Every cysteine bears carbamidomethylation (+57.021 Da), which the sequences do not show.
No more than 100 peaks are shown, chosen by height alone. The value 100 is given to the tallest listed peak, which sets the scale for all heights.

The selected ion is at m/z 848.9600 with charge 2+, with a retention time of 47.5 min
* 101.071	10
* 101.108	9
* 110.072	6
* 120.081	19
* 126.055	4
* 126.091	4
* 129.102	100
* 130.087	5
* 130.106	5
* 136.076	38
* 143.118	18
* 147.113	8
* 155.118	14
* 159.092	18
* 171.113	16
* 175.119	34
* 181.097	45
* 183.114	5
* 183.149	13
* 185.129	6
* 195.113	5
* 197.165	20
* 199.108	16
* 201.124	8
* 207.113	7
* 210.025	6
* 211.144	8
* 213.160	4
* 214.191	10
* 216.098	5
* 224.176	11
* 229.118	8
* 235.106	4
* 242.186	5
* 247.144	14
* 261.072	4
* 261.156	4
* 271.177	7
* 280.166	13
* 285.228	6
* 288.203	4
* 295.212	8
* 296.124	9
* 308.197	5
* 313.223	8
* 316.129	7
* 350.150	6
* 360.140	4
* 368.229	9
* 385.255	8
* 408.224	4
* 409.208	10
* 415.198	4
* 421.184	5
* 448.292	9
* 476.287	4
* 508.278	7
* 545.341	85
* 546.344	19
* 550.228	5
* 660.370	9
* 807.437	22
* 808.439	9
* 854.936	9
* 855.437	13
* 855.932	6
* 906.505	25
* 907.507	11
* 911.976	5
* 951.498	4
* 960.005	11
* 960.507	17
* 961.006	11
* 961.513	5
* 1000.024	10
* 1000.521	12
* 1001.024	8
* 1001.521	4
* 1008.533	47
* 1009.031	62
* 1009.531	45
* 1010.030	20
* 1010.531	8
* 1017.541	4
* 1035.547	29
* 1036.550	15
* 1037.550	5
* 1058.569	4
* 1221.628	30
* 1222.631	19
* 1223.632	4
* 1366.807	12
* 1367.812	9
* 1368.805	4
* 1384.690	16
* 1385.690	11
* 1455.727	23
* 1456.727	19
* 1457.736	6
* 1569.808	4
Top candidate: KIAYWEVFDGTVIR, probability 0.99
Calculated monoisotopic mass: 1695.8984 Da
Error: +4.1 ppm
Intensity explained: 42%
Bonds covered: 10 of 13
Organism: Homo sapiens
Precursor neutral mass: 1695.905 Da
Stretches of unproven order: K1-I2, G10-V12
Peak annotations:
175.119: y(1)+
288.203: y(2)+
545.341: y(5)+
660.370: y(6)+
807.437: y(7)+
906.505: y(8)+
1035.547: y(9)+
1221.628: y(10)+
1384.690: y(11)+
1455.727: y(12)+
242.186: b(2)+
313.223: b(3)+
476.287: b(4)+
271.177: y(2)-NH3+
1017.541: y(9)-H2O+
224.176: b(2)-H2O+
295.212: b(3)-H2O+
101.108: a(1)+
214.191: a(2)+
285.228: a(3)+
448.292: a(4)+
415.198: internal-WEV
550.228: internal-AYWE
120.081: imm(F)
136.076: imm(Y)
159.092: imm(W)
546.344: y(5)+ iso1
808.439: y(7)+ iso1
907.507: y(8)+ iso1
1036.550: y(9)+ iso1
1037.550: y(9)+ iso2
1222.631: y(10)+ iso1
1223.632: y(10)+ iso2
1385.690: y(11)+ iso1
1456.727: y(12)+ iso1
1457.736: y(12)+ iso2

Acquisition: The sample under study is from Homo sapiens. Recorded for this sample: material: ejaculated spermatozoa. Digestion of the proteins employed trypsin. Method used for fragmentation: HCD.